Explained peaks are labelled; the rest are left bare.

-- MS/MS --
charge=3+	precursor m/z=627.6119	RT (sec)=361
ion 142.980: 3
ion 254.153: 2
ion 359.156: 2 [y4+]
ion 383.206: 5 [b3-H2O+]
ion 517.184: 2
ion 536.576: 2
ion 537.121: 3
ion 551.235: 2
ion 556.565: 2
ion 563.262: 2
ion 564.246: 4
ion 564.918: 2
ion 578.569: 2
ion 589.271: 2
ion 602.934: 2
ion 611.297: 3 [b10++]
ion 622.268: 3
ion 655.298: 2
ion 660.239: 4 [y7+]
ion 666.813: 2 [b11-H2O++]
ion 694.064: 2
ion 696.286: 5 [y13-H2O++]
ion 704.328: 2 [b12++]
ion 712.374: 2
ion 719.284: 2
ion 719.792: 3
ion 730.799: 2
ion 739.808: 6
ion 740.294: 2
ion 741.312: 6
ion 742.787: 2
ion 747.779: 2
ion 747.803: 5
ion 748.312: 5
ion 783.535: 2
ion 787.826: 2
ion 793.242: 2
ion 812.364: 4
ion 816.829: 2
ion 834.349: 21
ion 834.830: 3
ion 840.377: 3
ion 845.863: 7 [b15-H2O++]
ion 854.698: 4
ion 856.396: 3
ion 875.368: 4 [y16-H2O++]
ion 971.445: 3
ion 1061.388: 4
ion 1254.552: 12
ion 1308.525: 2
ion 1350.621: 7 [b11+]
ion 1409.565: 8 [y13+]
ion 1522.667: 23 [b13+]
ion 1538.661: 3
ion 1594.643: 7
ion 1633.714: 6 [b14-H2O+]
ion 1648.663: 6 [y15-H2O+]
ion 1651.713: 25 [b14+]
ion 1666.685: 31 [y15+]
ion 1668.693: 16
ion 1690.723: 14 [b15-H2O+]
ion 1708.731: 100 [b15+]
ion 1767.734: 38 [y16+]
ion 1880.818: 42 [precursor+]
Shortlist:
- LTWASHEKMHEGDEGPG (99%)
Modified residues: none; Elemental formula: C80H117N23O28S; Monoisotopic mass: 1879.8159 Da; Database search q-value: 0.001; Protein match: Protein S100-A9 (S100A9, P06702); Location: 86-102; Protein's organism: Homo sapiens; Observed mass: 1879.814 Da; Termini: one end was not made by the enzyme; Order not fixed by the main ion series: W3-A4, S5-H10, P16-G17

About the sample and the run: Sample from Homo sapiens. Enzyme used for proteolysis: trypsin. Instrument: timsTOF Pro; fragmentation: CID.